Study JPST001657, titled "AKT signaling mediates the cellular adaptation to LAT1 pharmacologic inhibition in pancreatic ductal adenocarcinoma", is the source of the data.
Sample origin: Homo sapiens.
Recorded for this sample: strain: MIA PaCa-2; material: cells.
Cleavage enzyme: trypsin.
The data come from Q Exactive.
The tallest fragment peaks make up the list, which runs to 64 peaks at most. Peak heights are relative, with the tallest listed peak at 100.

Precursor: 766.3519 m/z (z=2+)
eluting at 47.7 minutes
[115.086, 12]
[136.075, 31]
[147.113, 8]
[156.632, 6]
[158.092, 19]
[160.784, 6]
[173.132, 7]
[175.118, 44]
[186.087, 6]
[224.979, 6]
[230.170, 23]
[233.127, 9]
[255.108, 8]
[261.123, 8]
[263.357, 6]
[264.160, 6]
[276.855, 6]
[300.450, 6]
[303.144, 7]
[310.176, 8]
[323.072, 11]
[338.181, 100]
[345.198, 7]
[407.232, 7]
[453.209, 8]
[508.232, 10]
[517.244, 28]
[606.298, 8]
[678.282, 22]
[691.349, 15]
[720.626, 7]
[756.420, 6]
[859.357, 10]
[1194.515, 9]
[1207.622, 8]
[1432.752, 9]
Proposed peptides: {"(+229.16)-DGDYRDQDYR": "98%"}
Chemical formula: C61[13C]4H95N18[15N]O24; Calculated monoisotopic mass: 1530.6902 Da; Precursor mass error: -0.6 ppm; Explained intensity: 61%; Taxon: Homo sapiens
Explained peaks: 136.075 imm Y; 158.092 y1-NH3; 175.118 y1; 230.170 cleaved tag; 338.181 y2; 345.198 b1; 453.209 y3; 508.232 y7++; 517.244 b3; 678.282 y5-H2O; 1194.515 b8